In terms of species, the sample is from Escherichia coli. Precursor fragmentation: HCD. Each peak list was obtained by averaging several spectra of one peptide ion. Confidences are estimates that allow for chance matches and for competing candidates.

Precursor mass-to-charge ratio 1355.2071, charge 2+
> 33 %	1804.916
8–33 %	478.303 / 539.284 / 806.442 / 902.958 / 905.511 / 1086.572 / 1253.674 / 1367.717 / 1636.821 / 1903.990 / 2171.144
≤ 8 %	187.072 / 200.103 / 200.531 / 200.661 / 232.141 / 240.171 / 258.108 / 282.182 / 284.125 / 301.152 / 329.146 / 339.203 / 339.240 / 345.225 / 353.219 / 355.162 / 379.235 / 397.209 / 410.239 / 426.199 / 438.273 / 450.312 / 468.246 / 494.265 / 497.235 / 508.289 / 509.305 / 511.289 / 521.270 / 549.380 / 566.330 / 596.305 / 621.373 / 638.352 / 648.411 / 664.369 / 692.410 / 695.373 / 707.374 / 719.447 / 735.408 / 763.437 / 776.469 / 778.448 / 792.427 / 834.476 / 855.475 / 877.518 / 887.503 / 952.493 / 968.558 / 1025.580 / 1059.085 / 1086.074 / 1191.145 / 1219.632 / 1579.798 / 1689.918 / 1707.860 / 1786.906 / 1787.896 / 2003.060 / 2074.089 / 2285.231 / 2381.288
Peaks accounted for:
int. GE 187.072
b3 200.103
y2 232.141
int. AGE 258.108
int. LPA 282.182
int. GEP 284.125
a4 301.152
b4 329.146
y3 345.225
int. AGEP 355.162
int. PLPA 379.235
int. GEPL 397.209
b5 426.199
int. PLPAV 478.303
y4 508.289
a6 511.289
b6-H2O 521.270
b6 539.284
y5 621.373
y6 692.410
b8 707.374
a9 778.448
b9 806.442
y7 855.475
a10 877.518
b10-H2O 887.503
y17 2+ 902.958
b10 905.511
y18 2+ 952.493
y8 968.558
y9 1025.580
y21 2+ 1086.074
y21 2+ M+1 1086.572
y23 2+ 1191.145
y11 1253.674
y12 1367.717
y14 1579.798
y15 1636.821
y16 1707.860
y17-H2O 1786.906
y17-NH3 1787.896
y17 1804.916
y18 1903.990
y19 2003.060
y20 2074.089
y21 2171.144
y23 2381.288
ID: AAGEPLPAVVPAGPDNPMGLYALYIGR
Match confidence: 99%
PTMs: none
Formula: C124H193N31O35S
Calculated mass: 2708.3996 Da
Bonds covered: 21 of 26
Source protein: Probable L,D-transpeptidase YbiS (ybiS, P0AAX8)
Residues: 163-189
Species: Escherichia coli
Order taken from the database: A1-G3, P14-D15, P17-M18, G26-R27